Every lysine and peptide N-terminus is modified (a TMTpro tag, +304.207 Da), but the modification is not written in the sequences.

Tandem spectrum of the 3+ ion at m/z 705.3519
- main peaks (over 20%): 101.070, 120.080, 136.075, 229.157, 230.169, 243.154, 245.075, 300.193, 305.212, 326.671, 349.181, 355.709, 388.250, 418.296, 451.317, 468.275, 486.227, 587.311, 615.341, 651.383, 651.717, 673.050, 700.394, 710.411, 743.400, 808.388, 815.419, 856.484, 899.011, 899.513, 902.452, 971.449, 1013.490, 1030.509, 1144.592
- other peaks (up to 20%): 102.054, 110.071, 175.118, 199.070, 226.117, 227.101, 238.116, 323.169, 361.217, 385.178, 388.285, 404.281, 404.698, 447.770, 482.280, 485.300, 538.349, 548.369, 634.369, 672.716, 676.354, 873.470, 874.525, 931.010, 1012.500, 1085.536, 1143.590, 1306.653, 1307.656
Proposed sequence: T[Phospho]PPQYLQSDLPEVSR, confident, 99%
Modified residues: phosphorylation on T1
Chemical formula: C84[13C]7H146N21[15N]2O32P
Theoretical neutral mass: 2113.0417 Da
Mass error: -3.7 ppm
Bond coverage: 10 of 14
Fragment matches: {"101.070": "Imm-Q", "102.054": "Imm-E", "136.075": "Imm-Y", "175.118": "y1", "305.212": "tag ion", "323.169": "int(PPQ)", "361.217": "y3", "485.300": "b2-H3PO4", "486.227": "b1", "587.311": "y5", "700.394": "y6", "710.411": "b4-H3PO4", "808.388": "b4", "815.419": "y7", "873.470": "b5-H3PO4", "902.452": "y8", "971.449": "b5", "1012.500": "y9-H2O", "1013.490": "y9-NH3", "1030.509": "y9", "1143.590": "y10", "1306.653": "y11", "1307.656": "y11 13C"}

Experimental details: Recorded for this sample: fraction: 5. The digestion used trypsin. Which fragmentation method? HCD.